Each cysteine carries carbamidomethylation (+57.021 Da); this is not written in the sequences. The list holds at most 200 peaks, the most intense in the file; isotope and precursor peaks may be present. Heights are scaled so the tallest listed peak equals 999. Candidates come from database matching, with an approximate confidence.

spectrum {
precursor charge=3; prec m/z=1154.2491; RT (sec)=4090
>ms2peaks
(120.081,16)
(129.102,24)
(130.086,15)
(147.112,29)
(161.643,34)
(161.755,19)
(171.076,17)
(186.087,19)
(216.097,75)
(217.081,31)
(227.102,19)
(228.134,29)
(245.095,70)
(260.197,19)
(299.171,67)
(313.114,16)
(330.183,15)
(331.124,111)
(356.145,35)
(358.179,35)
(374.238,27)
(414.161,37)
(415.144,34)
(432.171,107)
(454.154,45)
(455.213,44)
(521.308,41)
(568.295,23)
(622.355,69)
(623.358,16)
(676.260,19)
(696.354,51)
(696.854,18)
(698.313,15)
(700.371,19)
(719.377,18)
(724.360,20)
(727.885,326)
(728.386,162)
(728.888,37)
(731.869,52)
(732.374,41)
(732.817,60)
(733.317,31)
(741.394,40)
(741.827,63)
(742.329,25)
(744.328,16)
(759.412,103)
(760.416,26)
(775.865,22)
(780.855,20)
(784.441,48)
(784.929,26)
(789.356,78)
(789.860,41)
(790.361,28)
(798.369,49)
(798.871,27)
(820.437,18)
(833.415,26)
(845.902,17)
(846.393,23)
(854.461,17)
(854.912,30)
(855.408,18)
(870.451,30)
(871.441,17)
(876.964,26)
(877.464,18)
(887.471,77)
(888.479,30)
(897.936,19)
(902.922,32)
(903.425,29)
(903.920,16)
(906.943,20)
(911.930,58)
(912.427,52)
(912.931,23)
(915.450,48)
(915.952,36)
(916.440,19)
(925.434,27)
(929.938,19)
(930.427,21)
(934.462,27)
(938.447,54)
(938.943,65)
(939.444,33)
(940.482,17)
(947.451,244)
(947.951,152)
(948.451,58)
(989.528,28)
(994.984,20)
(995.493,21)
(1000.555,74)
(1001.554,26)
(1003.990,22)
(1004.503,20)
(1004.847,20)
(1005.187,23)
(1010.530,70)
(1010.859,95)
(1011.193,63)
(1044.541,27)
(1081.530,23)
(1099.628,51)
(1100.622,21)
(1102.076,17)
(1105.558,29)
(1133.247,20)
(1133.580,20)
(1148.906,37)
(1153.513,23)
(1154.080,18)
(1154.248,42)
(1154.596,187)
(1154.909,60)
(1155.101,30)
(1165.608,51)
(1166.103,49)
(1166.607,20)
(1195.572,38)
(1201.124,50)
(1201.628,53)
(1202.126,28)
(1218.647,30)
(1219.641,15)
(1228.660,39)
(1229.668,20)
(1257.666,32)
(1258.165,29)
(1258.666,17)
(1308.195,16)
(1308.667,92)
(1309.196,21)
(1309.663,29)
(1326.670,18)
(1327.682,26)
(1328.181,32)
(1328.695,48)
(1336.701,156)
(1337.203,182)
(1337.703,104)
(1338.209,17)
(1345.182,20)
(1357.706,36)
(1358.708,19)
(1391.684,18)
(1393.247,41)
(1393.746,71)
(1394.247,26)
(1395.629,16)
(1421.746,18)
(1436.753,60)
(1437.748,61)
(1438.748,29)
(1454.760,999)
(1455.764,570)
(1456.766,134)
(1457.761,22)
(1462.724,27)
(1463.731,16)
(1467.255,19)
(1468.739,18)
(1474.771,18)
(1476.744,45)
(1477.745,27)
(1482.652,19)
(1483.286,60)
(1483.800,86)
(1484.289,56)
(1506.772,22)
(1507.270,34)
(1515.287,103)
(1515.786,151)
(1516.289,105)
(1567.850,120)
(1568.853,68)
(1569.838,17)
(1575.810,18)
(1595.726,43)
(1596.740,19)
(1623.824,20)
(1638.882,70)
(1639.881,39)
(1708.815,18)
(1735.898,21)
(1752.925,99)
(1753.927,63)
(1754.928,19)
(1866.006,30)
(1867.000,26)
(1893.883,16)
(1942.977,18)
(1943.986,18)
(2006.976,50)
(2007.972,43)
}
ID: unidentified

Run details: Experimental condition: organism: Glycine max; material: soybean protein isolate; extract: alkaline extraction, acid precipitation, soluble at pH 7.2, ultrafiltration 3 kDa. The proteins underwent trypsin digestion. MS instrument: Orbitrap Exploris 480 | fragmentation: HCD.